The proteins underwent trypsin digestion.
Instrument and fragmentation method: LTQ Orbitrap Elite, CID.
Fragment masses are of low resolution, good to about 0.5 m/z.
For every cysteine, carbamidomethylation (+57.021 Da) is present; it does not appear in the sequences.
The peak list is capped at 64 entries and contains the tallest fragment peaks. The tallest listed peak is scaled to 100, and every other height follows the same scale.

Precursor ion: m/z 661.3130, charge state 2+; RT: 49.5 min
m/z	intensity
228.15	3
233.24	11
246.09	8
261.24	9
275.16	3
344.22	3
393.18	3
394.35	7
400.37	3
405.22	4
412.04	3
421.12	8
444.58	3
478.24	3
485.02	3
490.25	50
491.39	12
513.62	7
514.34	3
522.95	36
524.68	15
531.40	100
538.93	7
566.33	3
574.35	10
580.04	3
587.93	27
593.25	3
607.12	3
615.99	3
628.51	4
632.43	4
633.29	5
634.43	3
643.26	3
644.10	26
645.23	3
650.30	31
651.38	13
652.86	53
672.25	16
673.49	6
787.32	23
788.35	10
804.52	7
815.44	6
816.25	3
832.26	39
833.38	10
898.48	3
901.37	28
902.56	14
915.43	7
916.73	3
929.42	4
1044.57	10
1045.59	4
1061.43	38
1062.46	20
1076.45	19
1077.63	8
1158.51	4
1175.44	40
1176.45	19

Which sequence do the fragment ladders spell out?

The 2+ precursor ion, m/z 661.3130, has neutral mass 1320.611 Da.

y series, read from the C-terminus, beginning at water plus a proton (19.018):
y2 246.09: +227.07 = a gap that fits A + R, or K/Q + V, or L/I + N (order open)
y4 490.25: +244.16 = a gap that fits D + E, or F + P, or L/I + M, or M(+15.99) + P (order open)
y5 650.30: +160.05 = C(+57.02)
y6 787.32: +137.02 = H
y7 901.37: +114.05 = N
y8 1061.43: +160.06 = C(+57.02)
MH+ minus the last y ion: 260.19 = a gap that fits E + M, or F + L/I, or L/I + M(+15.99), or P + Y (order open)

The b ions, taken from the N-terminus, build up from a proton (1.007):
b2 261.24: +260.23 = a gap that fits E + M, or F + L/I, or L/I + M(+15.99), or P + Y (order open)
b3 421.12: +159.88 = C(+57.02)
b5 672.25: +251.13 = a gap that fits H + N (order open)
b6 832.26: +160.01 = C(+57.02)
b7 929.42: +97.16 = P
b8 1076.45: +147.03 = F
b9 1175.44: +98.99 = V
From: last b ion; to: whole peptide (MH+ - H2O); difference: 128.17 = K/Q

The steps fix (260.23 Da)CNHCPFV(K/Q), where a mass stands for residues that they leave open.

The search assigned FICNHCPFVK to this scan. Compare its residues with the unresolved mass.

FI weighs 260.152, for the gap of 260.23.
The peptide's calculated mass is 1320.611 Da.

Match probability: 0.99
Labelled peaks: y2-H2O+ 228.15, a2+ 233.24, y2+ 246.09, b2+ 261.24, y6++ 394.35, b3+ 421.12, y4+ 490.25, y4+ M+1 491.39, y8++ 531.40, y9++ 587.93, y5-NH3+ 633.29, y5-NH3+ M+1 634.43, y5+ 650.30, y5+ M+1 651.38, b5+ 672.25, y6+ 787.32, y6+ M+1 788.35, b6+ 832.26, b6+ M+1 833.38, y7+ 901.37, y7+ M+1 902.56, b7+ 929.42, y8+ 1061.43, y8+ M+1 1062.46, b8+ 1076.45, b8+ M+1 1077.63, b9-NH3+ 1158.51, b9+ 1175.44, b9+ M+1 1176.45